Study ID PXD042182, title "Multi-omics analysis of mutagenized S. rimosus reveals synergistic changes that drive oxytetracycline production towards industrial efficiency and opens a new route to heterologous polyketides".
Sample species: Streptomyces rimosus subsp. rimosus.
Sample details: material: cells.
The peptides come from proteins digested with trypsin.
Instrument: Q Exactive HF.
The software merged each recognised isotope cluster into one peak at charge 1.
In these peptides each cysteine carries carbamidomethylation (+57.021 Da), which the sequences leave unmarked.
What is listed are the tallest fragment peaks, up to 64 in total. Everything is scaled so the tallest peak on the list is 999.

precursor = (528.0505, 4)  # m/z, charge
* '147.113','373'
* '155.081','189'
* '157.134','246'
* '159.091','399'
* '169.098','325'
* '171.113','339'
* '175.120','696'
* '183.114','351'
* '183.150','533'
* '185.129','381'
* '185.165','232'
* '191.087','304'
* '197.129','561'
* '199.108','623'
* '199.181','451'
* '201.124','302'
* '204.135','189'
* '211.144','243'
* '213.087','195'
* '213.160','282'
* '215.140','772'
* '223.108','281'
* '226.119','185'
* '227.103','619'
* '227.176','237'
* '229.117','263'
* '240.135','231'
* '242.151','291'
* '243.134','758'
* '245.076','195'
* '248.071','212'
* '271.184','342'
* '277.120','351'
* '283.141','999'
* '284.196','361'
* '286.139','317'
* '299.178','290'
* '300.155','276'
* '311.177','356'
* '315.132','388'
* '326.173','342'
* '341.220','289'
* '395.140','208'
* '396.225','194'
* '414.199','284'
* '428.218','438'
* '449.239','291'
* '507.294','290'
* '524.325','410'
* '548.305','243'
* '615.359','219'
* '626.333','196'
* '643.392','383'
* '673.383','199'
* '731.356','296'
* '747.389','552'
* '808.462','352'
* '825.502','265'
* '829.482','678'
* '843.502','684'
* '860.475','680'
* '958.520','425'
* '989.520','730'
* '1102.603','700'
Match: KLPGQIQEILELEDEVKK 0.90
Mods: none; Theoretical neutral mass: 2108.1729 Da; Precursor mass error: +0.0 ppm; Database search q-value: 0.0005; Protein match: Glutamine--fructose-6-phosphate aminotransferase [isomerizing] (glmS4, A0ABY3Z5U5); Taxon: Streptomyces rimosus; Precursor neutral mass: 2108.173 Da; Order not fixed by the main ion series: K1-Q5, I6-I9, E13-K17
Peak labels:
* 147.113 = y1
* 747.389 = y6
* 860.475 = y7
* 989.520 = y8
* 1102.603 = y9
* 524.325 = b5
* 507.294 = b5-NH3